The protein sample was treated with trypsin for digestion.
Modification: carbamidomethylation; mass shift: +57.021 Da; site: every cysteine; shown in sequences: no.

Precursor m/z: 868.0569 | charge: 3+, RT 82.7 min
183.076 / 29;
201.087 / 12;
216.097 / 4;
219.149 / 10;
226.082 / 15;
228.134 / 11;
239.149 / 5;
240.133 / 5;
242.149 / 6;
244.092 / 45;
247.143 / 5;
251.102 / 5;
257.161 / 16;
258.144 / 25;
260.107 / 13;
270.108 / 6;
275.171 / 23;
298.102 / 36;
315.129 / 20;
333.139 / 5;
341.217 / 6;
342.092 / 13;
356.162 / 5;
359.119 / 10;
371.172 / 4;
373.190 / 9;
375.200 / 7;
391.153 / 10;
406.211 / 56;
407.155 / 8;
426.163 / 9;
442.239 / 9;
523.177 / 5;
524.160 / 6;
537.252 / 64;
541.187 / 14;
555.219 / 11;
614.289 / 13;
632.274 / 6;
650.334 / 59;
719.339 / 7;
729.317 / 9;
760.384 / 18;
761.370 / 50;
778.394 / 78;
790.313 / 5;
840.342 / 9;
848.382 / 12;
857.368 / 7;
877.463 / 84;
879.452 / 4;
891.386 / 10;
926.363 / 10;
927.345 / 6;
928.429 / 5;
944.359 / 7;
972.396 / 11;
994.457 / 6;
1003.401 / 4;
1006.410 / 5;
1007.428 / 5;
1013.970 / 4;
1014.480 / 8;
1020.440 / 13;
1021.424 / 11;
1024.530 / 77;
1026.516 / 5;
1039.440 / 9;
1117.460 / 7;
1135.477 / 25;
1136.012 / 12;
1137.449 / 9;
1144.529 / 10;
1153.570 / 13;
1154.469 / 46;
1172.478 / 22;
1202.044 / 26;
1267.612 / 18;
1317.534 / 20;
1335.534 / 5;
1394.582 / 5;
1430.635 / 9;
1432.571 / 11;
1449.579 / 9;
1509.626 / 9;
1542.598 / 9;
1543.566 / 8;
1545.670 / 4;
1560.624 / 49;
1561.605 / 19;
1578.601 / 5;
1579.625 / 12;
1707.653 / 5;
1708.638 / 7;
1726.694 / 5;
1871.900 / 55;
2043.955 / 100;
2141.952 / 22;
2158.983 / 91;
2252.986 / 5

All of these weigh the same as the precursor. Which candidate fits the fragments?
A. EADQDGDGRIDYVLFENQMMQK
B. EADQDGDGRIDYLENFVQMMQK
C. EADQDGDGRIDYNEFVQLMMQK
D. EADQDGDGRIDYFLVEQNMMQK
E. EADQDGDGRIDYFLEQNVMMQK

C fits best.

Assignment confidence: confident, 99%
Fragment annotation:
mz,ion
183.076,b2-H2O+
201.087,b2+
216.097,internal-DQ-CO
219.149,internal-FV-CO
228.134,internal-VQ
242.149,internal-QL
244.092,internal-DQ
247.143,internal-FV
257.161,y2-H2O+
258.144,y2-NH3+
260.107,internal-MQ
275.171,y2+
298.102,b3-H2O+
315.129,internal-ADQ
341.217,internal-VQL
359.119,internal-DQD
373.190,internal-QLM
375.200,internal-FVQ
406.211,y3+
407.155,internal-YNE
426.163,b4-H2O+
442.239,internal-DGRI
537.252,y4+
541.187,b5-H2O+
650.334,y5+
761.370,y6-NH3+
778.394,y6+
877.463,y7+
926.363,b9-H2O+
927.345,b9-NH3+
944.359,b9+
1013.970,y17-NH3++
1014.480,y17-NH3++ isotope
1024.530,y8+
1039.440,b10-H2O+
1153.570,y9+
1154.469,b11-H2O+
1172.478,b11+
1267.612,y10+
1317.534,b12-H2O+
1335.534,b12+
1432.571,b13-NH3+
1449.579,b13+
1560.624,b14-H2O+
1561.605,b14-NH3+
1871.900,y15+
2043.955,y17+
2141.952,y18-NH3+
2158.983,y18+